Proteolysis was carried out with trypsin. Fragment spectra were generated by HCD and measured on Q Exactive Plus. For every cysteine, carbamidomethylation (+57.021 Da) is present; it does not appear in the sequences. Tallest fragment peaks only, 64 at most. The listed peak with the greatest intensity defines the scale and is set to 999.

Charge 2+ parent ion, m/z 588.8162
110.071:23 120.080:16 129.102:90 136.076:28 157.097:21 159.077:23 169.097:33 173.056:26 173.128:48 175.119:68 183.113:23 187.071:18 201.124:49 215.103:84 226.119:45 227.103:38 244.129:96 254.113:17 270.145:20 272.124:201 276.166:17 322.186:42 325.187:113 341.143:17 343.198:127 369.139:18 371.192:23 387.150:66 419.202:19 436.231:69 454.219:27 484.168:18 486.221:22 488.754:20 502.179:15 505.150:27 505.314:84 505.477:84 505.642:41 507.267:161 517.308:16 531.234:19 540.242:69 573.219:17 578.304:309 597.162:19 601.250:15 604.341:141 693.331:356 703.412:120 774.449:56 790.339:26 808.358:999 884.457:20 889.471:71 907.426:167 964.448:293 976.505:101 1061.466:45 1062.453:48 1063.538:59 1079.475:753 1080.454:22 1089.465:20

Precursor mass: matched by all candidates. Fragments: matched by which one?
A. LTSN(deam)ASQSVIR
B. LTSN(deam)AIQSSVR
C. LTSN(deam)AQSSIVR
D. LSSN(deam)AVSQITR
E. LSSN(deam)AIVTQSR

Choice D, LSSN(deam)AVSQITR.

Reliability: 0.99
Assigned peaks: a2+ 173.128 | y1+ 175.119 | b2-H2O+ 183.113 | b2+ 201.124 | b3-H2O+ 270.145 | y2+ 276.166 | y8-H2O++ 436.231 | y9++ 488.754 | y4+ 517.308 | y5+ 604.341 | y6+ 703.412 | y7+ 774.449 | y8+ 889.471 | y9+ 976.505 | y10+ 1063.538